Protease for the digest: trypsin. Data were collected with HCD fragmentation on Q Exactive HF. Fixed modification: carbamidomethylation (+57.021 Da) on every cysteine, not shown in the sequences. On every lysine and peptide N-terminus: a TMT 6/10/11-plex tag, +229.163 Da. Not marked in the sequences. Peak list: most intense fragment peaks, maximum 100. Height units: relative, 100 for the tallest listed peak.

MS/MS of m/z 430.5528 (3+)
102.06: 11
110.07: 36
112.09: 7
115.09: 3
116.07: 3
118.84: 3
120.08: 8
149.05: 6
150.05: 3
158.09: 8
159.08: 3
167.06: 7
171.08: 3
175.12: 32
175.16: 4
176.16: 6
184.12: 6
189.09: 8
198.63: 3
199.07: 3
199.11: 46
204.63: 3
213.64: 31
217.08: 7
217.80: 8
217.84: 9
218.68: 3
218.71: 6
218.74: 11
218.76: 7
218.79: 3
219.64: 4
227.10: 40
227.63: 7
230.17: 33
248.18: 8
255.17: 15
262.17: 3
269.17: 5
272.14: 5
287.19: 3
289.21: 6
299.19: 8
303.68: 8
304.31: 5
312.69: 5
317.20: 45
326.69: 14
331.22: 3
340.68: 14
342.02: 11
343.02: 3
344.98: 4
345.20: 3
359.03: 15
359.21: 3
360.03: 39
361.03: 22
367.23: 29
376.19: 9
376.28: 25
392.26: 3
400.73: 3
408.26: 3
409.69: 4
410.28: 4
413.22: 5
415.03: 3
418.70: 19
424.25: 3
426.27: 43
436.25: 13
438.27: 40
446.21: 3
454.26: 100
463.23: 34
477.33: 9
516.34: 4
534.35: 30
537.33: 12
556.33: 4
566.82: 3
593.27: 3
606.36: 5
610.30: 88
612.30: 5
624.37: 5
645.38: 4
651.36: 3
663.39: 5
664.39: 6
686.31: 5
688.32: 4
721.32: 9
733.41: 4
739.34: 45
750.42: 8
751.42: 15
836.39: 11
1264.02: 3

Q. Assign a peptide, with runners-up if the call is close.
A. SHPEFSSNR [0.99]

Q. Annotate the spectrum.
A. imm E (102.06) | imm H (110.07) | imm R-17 (112.09) | imm F (120.08) | y1-17 (158.09) | y1 (175.12) | int PE-28 (199.11) | int PE (227.10) | b2(2+) (227.63) | intact tag (230.17) | y2-17 (272.14) | a1 (289.21) | b1 (317.20) | b4(2+) (340.68) | y3 (376.19) | y7-18(2+) (409.69) | y7(2+) (418.70) | a2 (426.27) | b2-18 (436.25) | b2 (454.26) | y4 (463.23) | y5-17 (593.27) | y5 (610.30) | y6-18 (721.32) | y6 (739.34) | y7 (836.39)
Another precursor seems to contribute: HAVSEGTK, charge 3, m/z 429.59; its peaks: y1 (376.28) | b2 (438.27) | y2 (477.33) | y3 (534.35) | b3 (537.33) | b4 (624.37) | y4 (663.39)